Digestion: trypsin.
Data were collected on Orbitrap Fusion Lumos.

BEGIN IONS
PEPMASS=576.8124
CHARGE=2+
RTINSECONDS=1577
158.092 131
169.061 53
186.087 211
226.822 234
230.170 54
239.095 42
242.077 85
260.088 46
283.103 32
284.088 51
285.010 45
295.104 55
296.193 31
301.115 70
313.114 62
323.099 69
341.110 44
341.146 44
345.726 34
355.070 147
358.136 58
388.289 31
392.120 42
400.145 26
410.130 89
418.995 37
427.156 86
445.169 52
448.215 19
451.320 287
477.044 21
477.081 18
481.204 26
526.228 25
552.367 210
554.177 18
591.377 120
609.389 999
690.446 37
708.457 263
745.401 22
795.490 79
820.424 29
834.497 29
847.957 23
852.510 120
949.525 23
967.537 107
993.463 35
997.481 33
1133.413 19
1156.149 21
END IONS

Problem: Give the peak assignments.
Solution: y1 (451.320), y2 (552.367), y3 (609.389), y4 (708.457), y5 (795.490), y6 (852.510), y7 (967.537), b2 (186.087), b3 (301.115), b4 (358.136), b5 (445.169), y3-H2O (591.377), y4-H2O (690.446), y4-H2O²⁺ (345.726), y6-H2O (834.497), y7-H2O (949.525), b2-NH3 (169.061), b3-H2O (283.103), b3-NH3 (284.088), b4-NH3 (341.110), b5-H2O (427.156), b6-H2O (526.228), a2 (158.092), internal-DGS-H2O (242.077), internal-DGS (260.088)

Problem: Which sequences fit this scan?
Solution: NADGSVGTK[+304.2071], 0.99

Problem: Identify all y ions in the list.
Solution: y1, y2, y3, y4, y5, y6 and y7.

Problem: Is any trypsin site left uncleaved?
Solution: No site was missed.